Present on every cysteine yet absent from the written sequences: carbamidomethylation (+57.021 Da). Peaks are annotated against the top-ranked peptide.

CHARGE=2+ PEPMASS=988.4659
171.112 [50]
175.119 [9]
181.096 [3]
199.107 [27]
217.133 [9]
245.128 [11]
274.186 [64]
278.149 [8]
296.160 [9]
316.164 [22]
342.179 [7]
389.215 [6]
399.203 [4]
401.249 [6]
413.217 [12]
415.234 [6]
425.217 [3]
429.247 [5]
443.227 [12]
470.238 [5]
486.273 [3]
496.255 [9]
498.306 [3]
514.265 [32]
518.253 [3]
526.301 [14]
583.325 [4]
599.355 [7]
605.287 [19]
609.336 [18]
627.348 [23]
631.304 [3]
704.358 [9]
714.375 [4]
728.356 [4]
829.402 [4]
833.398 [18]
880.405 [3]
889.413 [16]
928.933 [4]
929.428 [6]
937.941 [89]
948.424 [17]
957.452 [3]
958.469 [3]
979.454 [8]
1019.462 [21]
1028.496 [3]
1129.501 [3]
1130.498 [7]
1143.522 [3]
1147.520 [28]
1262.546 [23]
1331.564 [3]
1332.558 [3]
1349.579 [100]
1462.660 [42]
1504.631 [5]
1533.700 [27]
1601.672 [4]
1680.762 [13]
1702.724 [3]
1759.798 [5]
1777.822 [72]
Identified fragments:
  175.119 y1 +R
  274.186 y2 +V
  389.215 y3 +D
  518.253 y4 +E
  605.287 y5 +S
  704.358 y6 +V
  833.398 y7 +E
  948.424 y8 +D
  1019.462 y9 +A
  1147.520 y10 +Q
  1262.546 y11 +D
  1349.579 y12 +S
  1462.660 y13 +I
  1533.700 y14 +A
  1680.762 y15 +F
  1777.822 y16 +P
  889.413 y16^2+
  937.941 y17^2+ +P
  199.107 b2 +TP
  296.160 b3 +P
  443.227 b4 +F
  514.265 b5 +A
  627.348 b6 +I
  714.375 b7 +S
  829.402 b8 +D
  1028.496 b10 +QA
  1143.522 b11 +D
  1129.501 y10-18
  1130.498 y10-17
  1331.564 y12-18
  1332.558 y12-17
  1759.798 y16-18
  880.405 y16-18^2+
  928.933 y17-18^2+
  929.428 y17-17^2+
  181.096 b2-18
  278.149 b3-18
  425.217 b4-18
  496.255 b5-18
  609.336 b6-18
  171.112 a2
  415.234 a4
  486.273 a5
  599.355 a6
  979.454 p-18^2+
  217.133 internal PF-28
  245.128 internal PF
  316.164 internal PFA
  342.179 internal PPF
  413.217 internal PPFA
  429.247 internal PFAI
  526.301 internal PPFAI
  631.304 internal PFAISD
Shortlist:
1. TPPFAISDQADEVSEDVR	near certain
Formula: C84H130N22O33 | Mass error: +0.1 ppm | Intensity explained: 95% | Cleavages seen: 17 of 17 | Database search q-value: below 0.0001 | Taxon: Bacillus atrophaeus | Neutral mass: 1974.917 Da

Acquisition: In terms of species, the sample is from Bacillus atrophaeus ATCC 9372. Experimental condition: strain: ATCC 9372; material: spores; extract: SDS-PAGE single band, trypsin digest. The protease here was trypsin. Recorded on Q Exactive HF.